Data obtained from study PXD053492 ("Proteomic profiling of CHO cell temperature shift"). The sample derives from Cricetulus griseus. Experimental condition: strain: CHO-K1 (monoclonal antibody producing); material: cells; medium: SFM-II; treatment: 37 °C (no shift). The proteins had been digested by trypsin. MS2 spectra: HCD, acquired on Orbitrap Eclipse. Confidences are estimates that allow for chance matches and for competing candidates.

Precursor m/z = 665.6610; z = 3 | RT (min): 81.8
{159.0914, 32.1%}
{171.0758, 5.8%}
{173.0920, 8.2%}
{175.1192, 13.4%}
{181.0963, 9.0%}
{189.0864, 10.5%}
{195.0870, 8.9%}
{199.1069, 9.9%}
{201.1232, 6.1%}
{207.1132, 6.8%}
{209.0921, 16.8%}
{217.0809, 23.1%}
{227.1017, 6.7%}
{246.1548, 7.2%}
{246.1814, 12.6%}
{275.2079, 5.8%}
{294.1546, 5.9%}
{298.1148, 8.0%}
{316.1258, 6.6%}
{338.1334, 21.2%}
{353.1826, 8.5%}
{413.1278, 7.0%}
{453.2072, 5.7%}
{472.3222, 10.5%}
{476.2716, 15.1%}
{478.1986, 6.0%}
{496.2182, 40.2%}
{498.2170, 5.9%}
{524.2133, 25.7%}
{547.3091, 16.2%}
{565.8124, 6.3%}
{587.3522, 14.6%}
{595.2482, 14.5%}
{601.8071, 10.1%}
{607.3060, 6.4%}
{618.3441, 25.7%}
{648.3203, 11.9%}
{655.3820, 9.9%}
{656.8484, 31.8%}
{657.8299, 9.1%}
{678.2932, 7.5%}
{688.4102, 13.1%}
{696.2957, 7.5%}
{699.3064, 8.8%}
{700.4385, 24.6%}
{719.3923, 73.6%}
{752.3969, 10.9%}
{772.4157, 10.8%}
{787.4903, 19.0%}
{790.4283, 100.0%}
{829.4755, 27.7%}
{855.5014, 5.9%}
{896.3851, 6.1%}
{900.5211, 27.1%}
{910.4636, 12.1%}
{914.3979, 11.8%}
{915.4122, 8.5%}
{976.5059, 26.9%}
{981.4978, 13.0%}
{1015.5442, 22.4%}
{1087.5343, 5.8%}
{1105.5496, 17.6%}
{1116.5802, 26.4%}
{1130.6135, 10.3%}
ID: AMNAFKTDTDAELDLIAR
Estimated probability: 0.99
Also possible: none in contention
Calculated monoisotopic mass: 1993.9779 Da; Mass error: -8.4 ppm; Intensity explained: 19%; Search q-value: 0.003; Observed mass: 1993.961 Da; Order not shown by the fragments: A1-D8
Annotation: 175.1192 = y1, 246.1548 = y2, 472.3222 = y4, 587.3522 = y5, 700.4385 = y6, 829.4755 = y7, 900.5211 = y8, 1015.5442 = y9, 1116.5802 = y10, 607.3060 = y11-H2O²⁺, 657.8299 = y12-H2O²⁺